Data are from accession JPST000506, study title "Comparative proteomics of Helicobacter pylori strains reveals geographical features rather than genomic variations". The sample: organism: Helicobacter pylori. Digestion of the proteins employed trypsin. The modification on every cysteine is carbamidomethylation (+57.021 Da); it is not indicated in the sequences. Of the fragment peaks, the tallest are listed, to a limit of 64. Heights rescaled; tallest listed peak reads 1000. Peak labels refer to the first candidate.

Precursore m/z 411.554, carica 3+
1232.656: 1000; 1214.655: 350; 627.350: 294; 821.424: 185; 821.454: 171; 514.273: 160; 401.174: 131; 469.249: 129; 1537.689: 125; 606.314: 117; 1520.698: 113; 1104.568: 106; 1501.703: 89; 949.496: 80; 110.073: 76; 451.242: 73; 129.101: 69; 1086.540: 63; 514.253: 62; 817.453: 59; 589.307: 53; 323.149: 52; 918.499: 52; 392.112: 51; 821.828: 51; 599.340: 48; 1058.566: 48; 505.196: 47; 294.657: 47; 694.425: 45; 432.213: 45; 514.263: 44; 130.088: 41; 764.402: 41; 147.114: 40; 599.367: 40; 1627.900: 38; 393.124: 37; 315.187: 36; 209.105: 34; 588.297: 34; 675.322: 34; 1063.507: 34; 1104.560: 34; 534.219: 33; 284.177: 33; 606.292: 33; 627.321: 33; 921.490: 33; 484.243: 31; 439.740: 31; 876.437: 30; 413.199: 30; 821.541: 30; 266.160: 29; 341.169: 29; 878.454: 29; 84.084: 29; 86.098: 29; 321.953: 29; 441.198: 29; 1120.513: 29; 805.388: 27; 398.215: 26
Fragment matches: y1 = 147.11, y2 = 284.18, y5 = 469.25, y6 = 606.31, b3 = 401.17, b4 = 514.26, b5 = 627.35, b6 = 764.40, b7 = 821.42, b8 = 878.45, b8 2+ = 439.74, b9 = 949.50, b10 = 1086.54, y1-H2O = 129.10, y1-NH3 = 130.09, y2-H2O = 266.16, y6-NH3 = 589.31, y10-H2O = 1058.57, a9 = 921.49, parent = 1232.66, int. HGGA = 323.15, immonium K-NH3 = 84.08, immonium L/I = 86.10, immonium H = 110.07
Proposed peptide: REDLIHGGAHK (secure)
Modifications: none
Chemical formula: C52H85N19O16
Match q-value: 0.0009
Organism: Helicobacter pylori
Measured neutral mass: 1231.640 Da
Order not shown by the fragments: R1-D3